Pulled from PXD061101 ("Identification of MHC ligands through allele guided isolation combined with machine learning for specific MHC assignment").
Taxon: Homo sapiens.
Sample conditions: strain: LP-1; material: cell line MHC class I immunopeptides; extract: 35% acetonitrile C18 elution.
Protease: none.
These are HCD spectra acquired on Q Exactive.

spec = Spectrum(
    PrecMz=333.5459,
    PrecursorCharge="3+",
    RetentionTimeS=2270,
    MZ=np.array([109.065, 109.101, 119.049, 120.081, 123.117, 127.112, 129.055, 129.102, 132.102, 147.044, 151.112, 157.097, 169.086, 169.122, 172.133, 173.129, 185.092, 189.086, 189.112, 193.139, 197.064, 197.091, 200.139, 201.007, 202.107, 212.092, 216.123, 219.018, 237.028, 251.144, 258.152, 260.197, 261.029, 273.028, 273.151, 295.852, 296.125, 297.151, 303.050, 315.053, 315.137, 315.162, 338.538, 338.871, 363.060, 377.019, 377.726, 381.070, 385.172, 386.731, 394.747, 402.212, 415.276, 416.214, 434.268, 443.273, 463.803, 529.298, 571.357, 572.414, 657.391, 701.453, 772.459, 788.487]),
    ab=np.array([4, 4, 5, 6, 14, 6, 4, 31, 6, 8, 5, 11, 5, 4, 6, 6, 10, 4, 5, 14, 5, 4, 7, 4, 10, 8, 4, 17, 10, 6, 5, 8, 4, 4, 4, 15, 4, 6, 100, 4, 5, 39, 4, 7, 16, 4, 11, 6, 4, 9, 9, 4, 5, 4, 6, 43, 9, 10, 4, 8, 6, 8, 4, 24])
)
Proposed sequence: LPSEAKLKL - secure
Formula: C46H83N11O13 | Calculated monoisotopic mass: 997.6172 Da | Precursor mass error: -1.3 ppm | Matched intensity: 20% | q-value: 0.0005
Annotated peaks: 132.10 (y1), 260.20 (y2), 295.85 (y8+++), 394.75 (y7++), 434.27 (b8++), 443.27 (y8++), 572.41 (y5), 701.45 (y6), 788.49 (y7)